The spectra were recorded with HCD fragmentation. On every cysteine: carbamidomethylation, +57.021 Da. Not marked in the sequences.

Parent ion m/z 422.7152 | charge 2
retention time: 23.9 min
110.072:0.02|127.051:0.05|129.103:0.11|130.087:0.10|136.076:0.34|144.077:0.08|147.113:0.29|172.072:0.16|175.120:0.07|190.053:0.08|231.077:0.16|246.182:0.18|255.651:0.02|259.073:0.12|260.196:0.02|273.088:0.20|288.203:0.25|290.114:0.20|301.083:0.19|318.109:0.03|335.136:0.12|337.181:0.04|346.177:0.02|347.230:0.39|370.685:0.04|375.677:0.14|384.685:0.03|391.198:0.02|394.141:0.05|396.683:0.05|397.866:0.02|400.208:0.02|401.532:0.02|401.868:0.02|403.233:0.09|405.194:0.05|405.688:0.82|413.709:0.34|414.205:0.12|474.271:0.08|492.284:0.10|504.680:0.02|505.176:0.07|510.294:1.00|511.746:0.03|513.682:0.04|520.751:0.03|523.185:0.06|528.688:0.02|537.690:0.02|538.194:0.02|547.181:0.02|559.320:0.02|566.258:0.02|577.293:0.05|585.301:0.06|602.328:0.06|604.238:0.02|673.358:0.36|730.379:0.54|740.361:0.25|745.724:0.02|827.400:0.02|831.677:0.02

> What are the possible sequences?
#1 NGYYTVK, 99%

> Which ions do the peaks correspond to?
147.113 = y1; 246.182 = y2; 347.230 = y3; 510.294 = y4; 255.651 = y4++; 673.358 = y5; 337.181 = y5++; 730.379 = y6; 172.072 = b2; 335.136 = b3; 129.103 = y1-H2O; 130.087 = y1-NH3; 492.284 = y4-H2O; 318.109 = b3-NH3; 144.077 = a2; 413.709 = parent-H2O++; 414.205 = parent-NH3++; 136.076 = imm. Y

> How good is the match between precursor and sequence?
That is an error of +3.8 ppm, since the calculated m/z is 422.7136.

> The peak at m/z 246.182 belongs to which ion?
That peak, m/z 246.182, is y2: the last 2 residues (VK), charge 1+.